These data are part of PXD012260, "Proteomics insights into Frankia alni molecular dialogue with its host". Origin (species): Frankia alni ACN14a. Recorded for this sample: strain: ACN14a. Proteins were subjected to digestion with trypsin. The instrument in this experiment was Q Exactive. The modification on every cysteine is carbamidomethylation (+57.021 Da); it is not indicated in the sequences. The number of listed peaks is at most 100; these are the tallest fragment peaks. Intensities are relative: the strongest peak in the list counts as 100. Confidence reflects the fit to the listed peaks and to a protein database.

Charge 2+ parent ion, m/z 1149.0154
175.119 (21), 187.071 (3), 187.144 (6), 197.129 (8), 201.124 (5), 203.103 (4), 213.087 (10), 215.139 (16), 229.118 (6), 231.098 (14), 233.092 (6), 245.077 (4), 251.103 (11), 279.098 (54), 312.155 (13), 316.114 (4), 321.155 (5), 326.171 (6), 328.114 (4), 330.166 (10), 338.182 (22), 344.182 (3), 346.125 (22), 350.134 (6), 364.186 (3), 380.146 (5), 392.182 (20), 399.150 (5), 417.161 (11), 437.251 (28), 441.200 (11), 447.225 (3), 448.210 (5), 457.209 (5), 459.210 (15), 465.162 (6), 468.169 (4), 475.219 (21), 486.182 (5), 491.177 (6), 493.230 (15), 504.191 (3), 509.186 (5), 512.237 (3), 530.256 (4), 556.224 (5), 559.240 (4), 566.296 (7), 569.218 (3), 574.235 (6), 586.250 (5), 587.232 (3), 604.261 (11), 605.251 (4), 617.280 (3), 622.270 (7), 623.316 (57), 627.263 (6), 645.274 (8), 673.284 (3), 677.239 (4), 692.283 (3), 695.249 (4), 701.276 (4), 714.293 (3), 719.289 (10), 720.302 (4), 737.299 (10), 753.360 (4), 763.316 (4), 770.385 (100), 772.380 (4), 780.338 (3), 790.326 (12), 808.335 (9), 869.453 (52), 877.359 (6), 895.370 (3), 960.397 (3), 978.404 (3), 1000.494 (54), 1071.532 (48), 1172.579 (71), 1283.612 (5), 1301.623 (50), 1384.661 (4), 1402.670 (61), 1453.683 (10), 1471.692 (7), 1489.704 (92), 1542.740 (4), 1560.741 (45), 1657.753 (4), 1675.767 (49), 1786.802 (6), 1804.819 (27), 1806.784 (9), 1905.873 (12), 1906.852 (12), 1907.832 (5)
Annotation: 175.119: y1, 187.071: DA internal, 187.144: LT-CO internal, 197.129: LT-H2O internal, 201.124: DL-CO internal, 203.103: TE-CO internal, 213.087: TE-H2O internal, 215.139: LT internal, 229.118: DL internal, 231.098: TE internal, 245.077: ED internal, 251.103: a2, 279.098: b2, 312.155: DLT-H2O internal, 316.114: EDA internal, 321.155: y2-NH3, 326.171: LTE-H2O internal, 328.114: TED-H2O internal, 330.166: DLT internal, 338.182: y2, 344.182: LTE internal, 346.125: TED internal, 364.186: a3, 392.182: b3, 417.161: TEDA internal, 437.251: y3, 459.210: DLTE internal, 475.219: b4-H2O, 493.230: b4, 566.296: y4, 604.261: b5-H2O, 622.270: b5, 623.316: y5, 719.289: b6-H2O, 737.299: b6, 753.360: y6-NH3, 770.385: y6, 780.338: a7, 790.326: b7-H2O, 808.335: b7, 869.453: y7, 877.359: b8-H2O, 895.370: b8, 978.404: b9-H2O, 1000.494: y8, 1071.532: y9, 1172.579: y10, 1283.612: y11-H2O, 1301.623: y11, 1384.661: y12-H2O, 1402.670: y12, 1471.692: y13-H2O, 1489.704: y13, 1542.740: y14-H2O, 1560.741: y14, 1657.753: y15-H2O, 1675.767: y15, 1786.802: y16-H2O, 1804.819: y16, 1905.873: y17
Peptide candidates: {"YDLTEDASTETAMVFGEVYR": "99%"}
Modified residues: none
Elemental formula: C100H149N23O37S
Monoisotopic mass: 2296.0205 Da
Matched intensity: 86%
Backbone bonds with an ion: 18 of 19
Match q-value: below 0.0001
Protein: Tellurium resistance protein terE (terE, Q0RDE6)
Position in protein: 143-162
Order not fixed by the main ion series: Y1-D2